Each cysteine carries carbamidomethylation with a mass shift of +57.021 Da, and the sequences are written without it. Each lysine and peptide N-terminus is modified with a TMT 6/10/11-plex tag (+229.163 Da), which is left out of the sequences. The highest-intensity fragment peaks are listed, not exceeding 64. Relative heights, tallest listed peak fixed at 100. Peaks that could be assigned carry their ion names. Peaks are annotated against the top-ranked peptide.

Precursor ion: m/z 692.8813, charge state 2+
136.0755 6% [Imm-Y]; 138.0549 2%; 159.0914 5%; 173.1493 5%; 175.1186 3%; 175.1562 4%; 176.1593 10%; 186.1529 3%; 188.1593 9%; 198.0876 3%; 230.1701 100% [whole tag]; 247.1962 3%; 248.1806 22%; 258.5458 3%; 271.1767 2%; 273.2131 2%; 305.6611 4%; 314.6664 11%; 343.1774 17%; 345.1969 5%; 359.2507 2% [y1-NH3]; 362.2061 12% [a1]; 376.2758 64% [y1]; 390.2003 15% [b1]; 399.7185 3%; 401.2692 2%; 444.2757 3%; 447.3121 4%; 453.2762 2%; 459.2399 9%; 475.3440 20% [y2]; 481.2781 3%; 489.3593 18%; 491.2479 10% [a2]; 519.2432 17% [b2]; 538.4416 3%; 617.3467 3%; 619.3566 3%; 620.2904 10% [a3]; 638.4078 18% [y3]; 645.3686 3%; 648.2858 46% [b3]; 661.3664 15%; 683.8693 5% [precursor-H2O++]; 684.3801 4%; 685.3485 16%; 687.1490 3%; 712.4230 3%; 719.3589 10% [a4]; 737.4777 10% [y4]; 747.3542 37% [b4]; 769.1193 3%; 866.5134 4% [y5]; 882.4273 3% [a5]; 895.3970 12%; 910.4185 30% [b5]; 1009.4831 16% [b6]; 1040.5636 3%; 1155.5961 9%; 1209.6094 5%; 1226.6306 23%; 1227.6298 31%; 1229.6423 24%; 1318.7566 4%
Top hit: CEEVYVK
Conf.: 0.99
Other possibilities: none
PTMs: only the fixed ones; Formula: C56[13C]8H103N11[15N]2O18S; Theoretical neutral mass: 1383.7474 Da; Mass error: +0.5 ppm; Matched intensity: 57%; Bonds covered: 6 of 6; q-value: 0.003; Protein's organism: Homo sapiens; Observed mass: 1383.748 Da

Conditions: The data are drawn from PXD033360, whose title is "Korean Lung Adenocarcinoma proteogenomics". The origin of the sample is Homo sapiens. Experimental condition: material: lung tissue; clinical group: never-smoker lung adenocarcinoma without EGFR or ALK alteration; extract: tryptic peptides, high-pH reversed-phase fraction, global proteome; fraction: 4. Peptides were generated by digestion with trypsin. Instrument = Q Exactive; fragmentation = HCD.